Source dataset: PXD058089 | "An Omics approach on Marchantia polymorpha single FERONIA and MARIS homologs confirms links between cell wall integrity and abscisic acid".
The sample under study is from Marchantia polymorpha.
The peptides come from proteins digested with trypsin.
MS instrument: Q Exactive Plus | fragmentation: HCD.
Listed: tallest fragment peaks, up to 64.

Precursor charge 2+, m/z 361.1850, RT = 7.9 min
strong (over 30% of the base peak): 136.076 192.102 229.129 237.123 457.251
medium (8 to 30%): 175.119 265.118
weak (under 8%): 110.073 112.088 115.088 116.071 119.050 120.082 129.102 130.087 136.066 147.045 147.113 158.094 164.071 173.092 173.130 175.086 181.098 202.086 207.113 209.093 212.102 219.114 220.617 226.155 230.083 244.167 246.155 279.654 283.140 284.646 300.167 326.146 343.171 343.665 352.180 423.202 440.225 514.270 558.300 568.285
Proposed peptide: YTPAGGR
Confidence: fair
Observed mass: 720.355 Da
Annotated peaks:
136.08 imm. Y
158.09 y1-NH3
175.12 y1
220.62 y5-NH3²⁺
229.13 y5²⁺
237.12 a2
265.12 b2
279.65 y6²⁺
283.14 internal PAGG
343.17 y4-NH3
352.18 precursor-H2O²⁺
440.23 y5-NH3
457.25 y5
558.30 y6